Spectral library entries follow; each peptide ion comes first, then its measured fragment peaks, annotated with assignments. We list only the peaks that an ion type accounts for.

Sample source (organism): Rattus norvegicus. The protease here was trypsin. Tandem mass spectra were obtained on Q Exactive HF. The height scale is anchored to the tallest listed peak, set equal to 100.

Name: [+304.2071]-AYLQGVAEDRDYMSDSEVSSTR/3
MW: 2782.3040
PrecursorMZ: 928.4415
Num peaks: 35
136.08 5 imm Y
175.12 3 y1+
305.21 1 cleaved tag
376.25 4 b1+
450.23 1 y4+
539.31 2 b2+
549.30 3 y5+
652.40 2 b3+
765.37 12 y7+
780.46 2 b4+
837.48 4 b5+
880.40 1 y8+
936.55 2 b6+
967.43 2 y9+
1098.47 2 y10+
1136.63 1 b8+
1251.66 2 b9+
1261.54 5 y11+
1376.56 2 y12+
1515.64 1 y13-NH3+
1522.78 3 b11+
1532.66 10 y13+
1647.69 5 y14+
1816.89 1 b13+
2003.86 2 y18+
2018.95 7 b15+
2105.98 1 b16+
2113.90 1 y19-H2O+
2131.92 2 y19+
2207.02 2 a17+
2235.02 6 b17+
2245.00 2 y20+
2334.08 2 b18+
2408.07 5 y21+
2783.31 100 prec+
How sure: 99%

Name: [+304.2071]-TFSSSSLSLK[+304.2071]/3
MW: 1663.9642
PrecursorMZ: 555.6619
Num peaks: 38
120.08 17 imm F
147.08 2 int(SS-CO)
157.06 6 int(SS-H2O)
173.13 21 int(SL-CO)
175.07 2 int(SS)
183.11 2 int(SL-H2O)
201.12 7 int(SL)
270.14 6 int(SSL-H2O)
288.16 2 int(SSL)
305.21 10 cleaved tag
406.26 17 b1+
451.32 100 y1+
525.34 3 a2+
535.32 4 b2-H2O+
553.33 33 b2+
564.40 41 y2+
612.37 4 a3+
622.35 26 b3-H2O+
633.43 4 y3-H2O+
640.36 34 b3+
651.44 61 y3+
699.40 4 a4+
709.38 26 b4-H2O+
727.39 24 b4+
746.51 1 y4-H2O+
764.52 6 y4+
786.43 4 a5+
796.42 28 b5-H2O+
814.43 22 b5+
851.55 2 y5+
873.46 8 a6+
883.45 57 b6-H2O+
901.46 33 b6+
986.55 2 a7+
996.53 2 b7-H2O+
1014.54 2 b7+
1083.56 14 b8-H2O+
1101.57 3 b8+
How sure: 99%

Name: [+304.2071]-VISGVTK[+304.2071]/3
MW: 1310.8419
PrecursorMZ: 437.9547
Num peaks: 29
145.06 2 int(SG)
157.10 2 int(GV)
173.13 2 int(IS-CO)
183.11 3 int(IS-H2O)
201.12 3 int(IS)
240.13 1 int(ISG-H2O)
258.14 2 int(ISG)
305.21 17 cleaved tag
376.29 20 a1+
404.28 85 b1+
451.32 76 y1+
489.37 3 a2+
517.37 32 b2+
534.36 6 y2-H2O+
552.37 100 y2+
576.40 2 a3+
586.39 22 b3-H2O+
604.40 27 b3+
633.43 8 y3-H2O+
643.41 21 b4-H2O+
651.44 3 y3+
661.42 95 b4+
690.45 5 y4-H2O+
708.46 3 y4+
732.49 8 a5+
760.49 10 b5+
777.48 3 y5-H2O+
795.49 2 y5+
861.54 1 b6+
How sure: 99%

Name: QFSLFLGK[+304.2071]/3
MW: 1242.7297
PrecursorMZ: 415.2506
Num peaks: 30
120.08 76 imm F
143.12 1 int(LG-CO)
171.11 1 int(LG)
173.13 3 int(SL-CO)
201.12 5 int(SL)
217.10 1 int(FS-H2O)
226.16 12 y1++
233.16 4 int(LF-CO)
235.11 2 int(FS)
248.14 9 a2+
258.12 5 b2-H2O+
259.11 6 b2-NH3+
261.16 2 int(LF)
276.13 25 b2+
305.21 15 cleaved tag
330.18 8 int(FSL-H2O)
345.16 21 b3-H2O+
346.14 7 b3-NH3+
348.19 4 int(FSL)
363.17 14 b3+
448.26 3 a4+
451.32 23 y1+
458.24 19 b4-H2O+
476.25 8 b4+
495.26 1 int(FSLF)
508.34 100 y2+
595.32 3 a5+
605.31 4 b5-H2O+
621.43 8 y3+
623.32 3 b5+
How sure: 99%